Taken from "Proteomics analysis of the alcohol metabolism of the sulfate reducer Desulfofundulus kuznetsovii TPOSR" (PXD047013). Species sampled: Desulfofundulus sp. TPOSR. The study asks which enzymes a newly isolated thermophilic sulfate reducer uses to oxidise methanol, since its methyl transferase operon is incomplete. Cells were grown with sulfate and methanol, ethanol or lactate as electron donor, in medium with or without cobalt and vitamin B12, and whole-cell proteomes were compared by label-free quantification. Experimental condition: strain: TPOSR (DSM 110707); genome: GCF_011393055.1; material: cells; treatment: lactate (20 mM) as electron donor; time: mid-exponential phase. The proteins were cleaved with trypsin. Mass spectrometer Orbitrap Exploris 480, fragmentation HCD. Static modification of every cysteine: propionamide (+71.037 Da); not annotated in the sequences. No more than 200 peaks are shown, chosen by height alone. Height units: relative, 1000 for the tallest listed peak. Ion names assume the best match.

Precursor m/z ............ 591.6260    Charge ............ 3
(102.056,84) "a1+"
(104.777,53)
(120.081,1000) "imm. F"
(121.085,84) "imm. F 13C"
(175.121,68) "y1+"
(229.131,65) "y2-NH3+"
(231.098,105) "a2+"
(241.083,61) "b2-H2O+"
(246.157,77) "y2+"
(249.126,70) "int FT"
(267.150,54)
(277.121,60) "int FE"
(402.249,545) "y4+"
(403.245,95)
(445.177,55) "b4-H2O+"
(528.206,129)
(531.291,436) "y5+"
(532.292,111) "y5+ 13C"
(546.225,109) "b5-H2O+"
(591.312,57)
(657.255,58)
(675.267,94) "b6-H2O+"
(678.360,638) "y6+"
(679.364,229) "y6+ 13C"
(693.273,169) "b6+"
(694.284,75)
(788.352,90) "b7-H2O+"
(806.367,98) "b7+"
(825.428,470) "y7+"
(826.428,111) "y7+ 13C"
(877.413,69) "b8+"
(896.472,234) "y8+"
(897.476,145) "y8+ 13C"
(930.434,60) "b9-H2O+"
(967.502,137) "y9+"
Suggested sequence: EEGFTEIAAFFEGVAR, probability 99%
Modified residues: none; Error: +8.1 ppm; Intensity explained: 91%; Bonds covered: 9 of 15; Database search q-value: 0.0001; Neutral mass: 1771.856 Da